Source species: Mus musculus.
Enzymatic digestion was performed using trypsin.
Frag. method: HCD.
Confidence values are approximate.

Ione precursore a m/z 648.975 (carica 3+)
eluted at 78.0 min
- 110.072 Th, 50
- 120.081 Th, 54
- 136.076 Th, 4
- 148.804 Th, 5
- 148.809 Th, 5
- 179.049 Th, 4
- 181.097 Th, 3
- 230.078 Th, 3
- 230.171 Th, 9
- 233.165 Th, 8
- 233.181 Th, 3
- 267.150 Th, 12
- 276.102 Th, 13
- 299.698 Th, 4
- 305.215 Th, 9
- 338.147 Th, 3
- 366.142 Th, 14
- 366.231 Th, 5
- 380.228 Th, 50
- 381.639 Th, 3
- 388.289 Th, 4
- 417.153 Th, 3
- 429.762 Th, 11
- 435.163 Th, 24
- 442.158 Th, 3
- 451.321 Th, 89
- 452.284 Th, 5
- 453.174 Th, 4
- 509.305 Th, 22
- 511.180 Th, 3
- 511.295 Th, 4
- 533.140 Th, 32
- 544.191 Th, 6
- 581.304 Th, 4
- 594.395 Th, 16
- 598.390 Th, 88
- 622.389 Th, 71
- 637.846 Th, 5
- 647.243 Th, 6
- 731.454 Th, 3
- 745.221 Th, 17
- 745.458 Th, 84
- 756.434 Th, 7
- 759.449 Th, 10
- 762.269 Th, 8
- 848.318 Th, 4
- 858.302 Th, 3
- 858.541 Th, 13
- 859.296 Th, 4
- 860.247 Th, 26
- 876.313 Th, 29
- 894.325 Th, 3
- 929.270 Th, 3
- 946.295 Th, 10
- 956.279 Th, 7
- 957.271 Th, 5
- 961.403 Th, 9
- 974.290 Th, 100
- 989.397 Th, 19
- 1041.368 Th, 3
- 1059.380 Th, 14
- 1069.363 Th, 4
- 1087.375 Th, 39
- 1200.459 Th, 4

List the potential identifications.
[Acetyl]-GEHS[Phospho]PDDNIIFFK[TMTpro] 99%

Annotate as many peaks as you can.
y1 = 451.321; y2 = 598.390; y2²⁺ = 299.698; y3 = 745.458; y4 = 858.541; b3 = 366.142; b4 = 533.140; b6 = 745.221; b7 = 860.247; b8 = 974.290; b9 = 1087.375; b9²⁺ = 544.191; b10 = 1200.459; b4-H3PO4 = 435.163; b6-H3PO4 = 647.243; b7-H3PO4 = 762.269; b7-H3PO4²⁺ = 381.639; b8-H3PO4 = 876.313; b8-H2O = 956.279; b8-NH3 = 957.271; b9-H3PO4 = 989.397; b9-H2O = 1069.363; a3 = 338.147; a8 = 946.295; a9 = 1059.380; int DN = 230.078; int PDDN = 442.158; immonium H = 110.072; immonium F = 120.081; tag ion = 305.215

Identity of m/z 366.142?
mz=366.142; ion=b3; description=the first 3 residues (GEH), charge 1+

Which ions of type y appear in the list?
y1, y2, y3 and y4.

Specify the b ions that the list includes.
b3, b4, b6, b7, b8, b9 and b10.

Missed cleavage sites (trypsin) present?
Zero.